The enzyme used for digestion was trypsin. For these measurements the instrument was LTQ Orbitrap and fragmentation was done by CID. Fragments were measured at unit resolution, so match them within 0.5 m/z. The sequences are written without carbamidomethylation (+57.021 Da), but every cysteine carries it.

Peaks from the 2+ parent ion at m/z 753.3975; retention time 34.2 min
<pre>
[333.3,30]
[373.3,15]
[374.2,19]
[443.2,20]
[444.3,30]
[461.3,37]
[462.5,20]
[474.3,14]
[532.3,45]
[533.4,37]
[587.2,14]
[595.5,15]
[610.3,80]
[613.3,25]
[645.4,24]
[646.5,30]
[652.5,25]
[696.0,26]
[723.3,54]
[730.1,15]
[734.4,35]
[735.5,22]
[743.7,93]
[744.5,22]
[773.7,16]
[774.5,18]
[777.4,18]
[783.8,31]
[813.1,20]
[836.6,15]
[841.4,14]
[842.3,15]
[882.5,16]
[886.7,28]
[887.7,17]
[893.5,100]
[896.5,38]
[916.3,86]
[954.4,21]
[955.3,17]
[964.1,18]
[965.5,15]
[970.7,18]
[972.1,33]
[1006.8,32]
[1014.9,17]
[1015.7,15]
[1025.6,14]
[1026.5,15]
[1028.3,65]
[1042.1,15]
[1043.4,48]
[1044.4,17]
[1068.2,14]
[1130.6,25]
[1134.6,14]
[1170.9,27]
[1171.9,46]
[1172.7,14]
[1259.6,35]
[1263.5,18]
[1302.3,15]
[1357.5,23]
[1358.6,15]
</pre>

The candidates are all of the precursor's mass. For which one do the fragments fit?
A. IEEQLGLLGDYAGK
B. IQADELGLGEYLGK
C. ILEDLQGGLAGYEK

Answer: A, IEEQLGLLGDYAGK.

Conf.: confident, 99%
Fragment matches: y(6) at 610.3 | y(7) at 723.3 | y(8) at 836.6 | y(9) at 893.5 | y(10) at 1006.8 | y(11) at 1134.6 | b(5) at 613.3 | b(8) at 896.5